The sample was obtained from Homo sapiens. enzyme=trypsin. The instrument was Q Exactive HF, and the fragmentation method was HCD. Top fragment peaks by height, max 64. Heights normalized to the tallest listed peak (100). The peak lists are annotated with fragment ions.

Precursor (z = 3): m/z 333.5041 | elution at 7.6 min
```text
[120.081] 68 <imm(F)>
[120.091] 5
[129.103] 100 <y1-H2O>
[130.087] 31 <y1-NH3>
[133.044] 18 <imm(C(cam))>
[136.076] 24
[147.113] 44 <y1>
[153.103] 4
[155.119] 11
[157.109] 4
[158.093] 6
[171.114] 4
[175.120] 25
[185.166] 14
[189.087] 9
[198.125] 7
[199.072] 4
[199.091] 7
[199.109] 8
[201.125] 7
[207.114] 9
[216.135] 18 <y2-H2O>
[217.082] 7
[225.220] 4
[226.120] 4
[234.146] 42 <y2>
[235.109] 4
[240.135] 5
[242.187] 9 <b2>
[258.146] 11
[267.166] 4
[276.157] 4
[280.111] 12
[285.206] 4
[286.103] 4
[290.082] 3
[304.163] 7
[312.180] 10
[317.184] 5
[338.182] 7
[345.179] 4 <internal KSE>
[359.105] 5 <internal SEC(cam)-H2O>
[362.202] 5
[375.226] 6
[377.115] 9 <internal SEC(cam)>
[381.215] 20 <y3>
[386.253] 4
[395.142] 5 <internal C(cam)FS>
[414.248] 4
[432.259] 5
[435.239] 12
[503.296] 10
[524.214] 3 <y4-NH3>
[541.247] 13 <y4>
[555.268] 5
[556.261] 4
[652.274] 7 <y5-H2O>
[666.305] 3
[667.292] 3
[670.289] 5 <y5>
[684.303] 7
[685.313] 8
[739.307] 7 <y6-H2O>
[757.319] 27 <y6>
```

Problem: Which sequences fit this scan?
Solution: LKSEC(cam)FSK
Assignment confidence: confident, 99%

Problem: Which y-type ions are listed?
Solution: y1, y2, y3, y4, y5 and y6.

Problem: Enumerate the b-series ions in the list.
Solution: b2.

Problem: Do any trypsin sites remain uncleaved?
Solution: Missed cleavage count: 1; located after K2.

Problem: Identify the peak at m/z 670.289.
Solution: Identity of m/z 670.289: y5 - the last 5 residues (ECFSK), charge 1+.